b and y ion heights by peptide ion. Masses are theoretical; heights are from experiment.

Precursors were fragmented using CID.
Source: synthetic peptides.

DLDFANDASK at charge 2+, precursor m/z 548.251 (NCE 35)
m/z 229.12 (I=28.0) b2
m/z 234.14 (I=4.0) y2
m/z 305.18 (I=2.0) y3
m/z 344.15 (I=35.0) b3
m/z 376.68 (I=1.0) y7++
m/z 420.21 (I=5.0) y4
m/z 434.20 (I=7.0) y8++
m/z 490.74 (I=1.0) y9++
m/z 491.21 (I=24.0) b4
m/z 534.25 (I=27.0) y5
m/z 562.25 (I=15.0) b5
m/z 605.29 (I=52.0) y6
m/z 676.29 (I=3.0) b6
m/z 752.36 (I=49.0) y7
m/z 791.32 (I=2.0) b7
m/z 862.36 (I=5.0) b8
m/z 867.38 (I=100.0) y8
m/z 949.39 (I=4.0) b9

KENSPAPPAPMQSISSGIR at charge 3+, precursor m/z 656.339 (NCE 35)
m/z 258.14 (I=2.0) b2
m/z 260.15 (I=2.0) y5++
m/z 288.20 (I=5.0) y2
m/z 314.16 (I=2.0) b6++
m/z 345.22 (I=10.0) y3
m/z 360.21 (I=2.0) y7++
m/z 362.68 (I=5.0) b7++
m/z 372.19 (I=3.0) b3
m/z 411.21 (I=8.0) b8++
m/z 424.24 (I=7.0) y8++
m/z 432.26 (I=19.0) y4
m/z 446.73 (I=11.0) b9++
m/z 459.22 (I=4.0) b4
m/z 489.76 (I=2.0) y9++
m/z 495.26 (I=10.0) b10++
m/z 519.29 (I=64.0) y5
m/z 538.28 (I=100.0) y10++
m/z 556.27 (I=4.0) b5
m/z 560.78 (I=16.0) b11++
m/z 573.80 (I=5.0) y11++
m/z 622.33 (I=12.0) y12++
m/z 624.81 (I=31.0) b12++
m/z 627.31 (I=65.0) b6
m/z 632.37 (I=31.0) y6
m/z 668.32 (I=12.0) b13++
m/z 670.85 (I=62.0) y13++
m/z 706.37 (I=6.0) y14++
m/z 719.40 (I=40.0) y7
m/z 724.36 (I=30.0) b7
m/z 754.90 (I=8.0) y15++
m/z 768.38 (I=20.0) b15++
m/z 798.41 (I=9.0) y16++
m/z 811.90 (I=11.0) b16++
m/z 821.42 (I=2.0) b8
m/z 840.41 (I=8.0) b17++
m/z 847.46 (I=27.0) y8
m/z 855.44 (I=4.0) y17++
m/z 892.45 (I=75.0) b9
m/z 896.95 (I=18.0) b18++
m/z 919.96 (I=4.0) y18++
m/z 978.50 (I=5.0) y9
m/z 989.51 (I=1.0) b10
m/z 1075.56 (I=18.0) y10
m/z 1120.55 (I=7.0) b11
m/z 1146.59 (I=2.0) y11
m/z 1243.65 (I=2.0) y12

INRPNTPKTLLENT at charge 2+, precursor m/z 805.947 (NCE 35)
m/z 363.15 (I=3.0) y3
m/z 384.24 (I=21.0) b3
m/z 458.26 (I=4.0) y8++
m/z 461.27 (I=1.0) b8++
m/z 476.24 (I=3.0) y4
m/z 481.29 (I=2.0) b4
m/z 508.78 (I=2.0) y9++
m/z 511.79 (I=4.0) b9++
m/z 565.81 (I=1.0) y10++
m/z 568.33 (I=8.0) b10++
m/z 589.32 (I=6.0) y5
m/z 595.33 (I=13.0) b5
m/z 614.33 (I=2.0) y11++
m/z 624.87 (I=16.0) b11++
m/z 689.40 (I=45.0) b12++
m/z 690.37 (I=10.0) y6
m/z 692.38 (I=8.0) y12++
m/z 696.38 (I=53.0) b6
m/z 746.42 (I=100.0) b13++
m/z 749.40 (I=9.0) y13++
m/z 793.43 (I=2.0) b7
m/z 818.46 (I=3.0) y7
m/z 915.51 (I=21.0) y8
m/z 921.53 (I=36.0) b8
m/z 1016.56 (I=4.0) y9
m/z 1022.57 (I=13.0) b9
m/z 1135.66 (I=29.0) b10
m/z 1227.66 (I=14.0) y11
m/z 1248.74 (I=24.0) b11
m/z 1377.78 (I=4.0) b12
m/z 1383.76 (I=1.0) y12

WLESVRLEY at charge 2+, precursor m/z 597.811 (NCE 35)
m/z 182.08 (I=12.0) y1
m/z 300.17 (I=27.0) b2
m/z 311.12 (I=2.0) y2
m/z 383.71 (I=1.0) y6++
m/z 424.21 (I=3.0) y3
m/z 429.21 (I=14.0) b3
m/z 442.75 (I=3.0) b7++
m/z 507.27 (I=97.0) b8++
m/z 516.25 (I=4.0) b4
m/z 580.31 (I=29.0) y4
m/z 615.31 (I=4.0) b5
m/z 679.38 (I=9.0) y5
m/z 766.41 (I=33.0) y6
m/z 771.41 (I=7.0) b6
m/z 884.50 (I=9.0) b7
m/z 895.45 (I=100.0) y7
m/z 1008.54 (I=6.0) y8
m/z 1013.54 (I=22.0) b8

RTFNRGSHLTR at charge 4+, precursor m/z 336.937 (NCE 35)
m/z 175.12 (I=8.0) y1
m/z 195.13 (I=20.0) y3++
m/z 258.16 (I=6.0) b2
m/z 263.66 (I=6.0) y4++
m/z 276.17 (I=72.0) y2
m/z 307.17 (I=2.0) y5++
m/z 314.17 (I=14.0) y8+++
m/z 319.50 (I=54.0) b8+++
m/z 357.19 (I=4.0) b9+++
m/z 363.20 (I=4.0) y9+++
m/z 366.70 (I=6.0) b6++
m/z 389.25 (I=58.0) y3
m/z 390.88 (I=8.0) b10+++
m/z 396.88 (I=12.0) y10+++
m/z 405.22 (I=8.0) b3
m/z 410.21 (I=34.0) b7++
m/z 470.76 (I=10.0) y8++
m/z 478.74 (I=100.0) b8++
m/z 535.29 (I=2.0) b9++
m/z 544.29 (I=4.0) y9++
m/z 585.81 (I=2.0) b10++
m/z 594.82 (I=6.0) y10++

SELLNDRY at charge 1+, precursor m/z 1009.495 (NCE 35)
m/z 330.17 (I=3.0) b3
m/z 338.18 (I=35.0) y2
m/z 443.25 (I=2.0) b4
m/z 453.21 (I=2.0) y3
m/z 567.25 (I=3.0) y4
m/z 672.32 (I=2.0) b6
m/z 680.34 (I=3.0) y5
m/z 793.42 (I=100.0) y6
m/z 828.42 (I=33.0) b7

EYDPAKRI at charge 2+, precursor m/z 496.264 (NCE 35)
m/z 288.20 (I=2.0) y2
m/z 293.11 (I=33.0) b2
m/z 350.21 (I=6.0) y6++
m/z 408.14 (I=3.0) b3
m/z 416.30 (I=3.0) y3
m/z 430.72 (I=18.0) b7++
m/z 431.74 (I=12.0) y7++
m/z 487.34 (I=100.0) y4
m/z 584.39 (I=22.0) y5
m/z 699.41 (I=5.0) y6

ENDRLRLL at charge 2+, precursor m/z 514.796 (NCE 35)
m/z 245.19 (I=7.6) y2
m/z 335.74 (I=100.0) y5++
m/z 393.25 (I=54.7) y6++
m/z 401.29 (I=88.7) y3
m/z 449.25 (I=73.6) b7++
m/z 450.27 (I=88.7) y7++
m/z 628.30 (I=3.8) b5

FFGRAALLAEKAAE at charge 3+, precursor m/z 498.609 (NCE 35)
m/z 148.06 (I=3.0) y1
m/z 219.10 (I=3.0) y2
m/z 290.13 (I=2.0) y3
m/z 295.14 (I=8.0) b2
m/z 309.66 (I=13.0) y6++
m/z 325.67 (I=3.0) b6++
m/z 352.17 (I=1.0) b3
m/z 366.20 (I=37.0) y7++
m/z 382.22 (I=26.0) b7++
m/z 418.23 (I=18.0) y4
m/z 422.74 (I=7.0) y8++
m/z 438.76 (I=50.0) b8++
m/z 458.26 (I=2.0) y9++
m/z 474.28 (I=39.0) b9++
m/z 508.27 (I=4.0) b4
m/z 538.80 (I=6.0) b10++
m/z 547.27 (I=51.0) y5
m/z 571.83 (I=1.0) y11++
m/z 579.30 (I=2.0) b5
m/z 600.34 (I=54.0) y12++
m/z 602.85 (I=3.0) b11++
m/z 618.31 (I=100.0) y6
m/z 638.36 (I=6.0) b12++
m/z 650.34 (I=8.0) b6
m/z 673.88 (I=72.0) b13++
m/z 731.39 (I=26.0) y7
m/z 763.42 (I=38.0) b7
m/z 844.48 (I=3.0) y8
m/z 876.51 (I=11.0) b8
m/z 947.55 (I=1.0) b9